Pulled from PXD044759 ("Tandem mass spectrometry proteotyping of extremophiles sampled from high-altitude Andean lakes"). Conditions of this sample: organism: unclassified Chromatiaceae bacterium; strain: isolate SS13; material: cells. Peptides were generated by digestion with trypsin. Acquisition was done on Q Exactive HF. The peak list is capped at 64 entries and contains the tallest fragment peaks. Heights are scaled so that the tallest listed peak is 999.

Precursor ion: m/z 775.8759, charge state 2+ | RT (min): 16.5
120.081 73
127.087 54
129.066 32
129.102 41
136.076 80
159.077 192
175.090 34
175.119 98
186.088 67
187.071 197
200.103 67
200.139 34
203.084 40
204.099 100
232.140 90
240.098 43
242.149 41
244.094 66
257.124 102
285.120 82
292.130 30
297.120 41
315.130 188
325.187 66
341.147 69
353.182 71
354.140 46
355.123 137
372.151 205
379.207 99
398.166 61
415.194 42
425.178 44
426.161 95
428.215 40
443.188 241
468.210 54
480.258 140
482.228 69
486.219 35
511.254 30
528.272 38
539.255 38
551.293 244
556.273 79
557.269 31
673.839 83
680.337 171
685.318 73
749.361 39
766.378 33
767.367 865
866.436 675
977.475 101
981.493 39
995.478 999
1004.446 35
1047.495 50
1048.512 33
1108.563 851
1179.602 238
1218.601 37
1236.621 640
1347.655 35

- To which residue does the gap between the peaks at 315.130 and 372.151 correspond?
  Between the peaks lies a gap of 57.021, matching glycine (G), for which the residue mass is 57.021.

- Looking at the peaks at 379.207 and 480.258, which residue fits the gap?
  The peaks are 101.051 apart, matching threonine (T) with residue mass 101.048.

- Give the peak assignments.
  y1 +R 175.119
y2 +G 232.140
y3 +F 379.207
y4 +T 480.258
y5 +A 551.293
y6 +E 680.337
y7 +S 767.367
y8 +V 866.436
y9 +E 995.478
y10 +L 1108.563
y11 +A 1179.602
y12 +G 1236.621
b2 +DA 187.071
b3 +Q 315.130
b4 +G 372.151
b5 +A 443.188
b6 +L 556.273
b7 +E 685.318
y7-18 749.361
y9-18 977.475
y12-18 1218.601
y13-17 1347.655
y13-18^2+ 673.839
b3-18 297.120
b4-18 354.140
b4-17 355.123
b5-18 425.178
b5-17 426.161
b8-18 766.378
a2 159.077
a5 415.194
GA internal 129.066
QG internal 186.088
AQ internal 200.103
GAL internal 242.149
AQG internal 257.124
immonium F 120.081

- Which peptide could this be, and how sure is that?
  DAQGALEVSEATFGR (99%)

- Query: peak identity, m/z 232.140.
  The signal at m/z 232.140 corresponds to y2, namely the last 2 residues (GR), charge 1+.

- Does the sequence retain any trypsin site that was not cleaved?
  No.

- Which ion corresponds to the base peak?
  The ion observed at m/z 995.478 is y9. It represents the last 9 residues (EVSEATFGR), charge 1+.

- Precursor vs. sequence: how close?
  Calc. m/z 775.8759, error 0.0 ppm.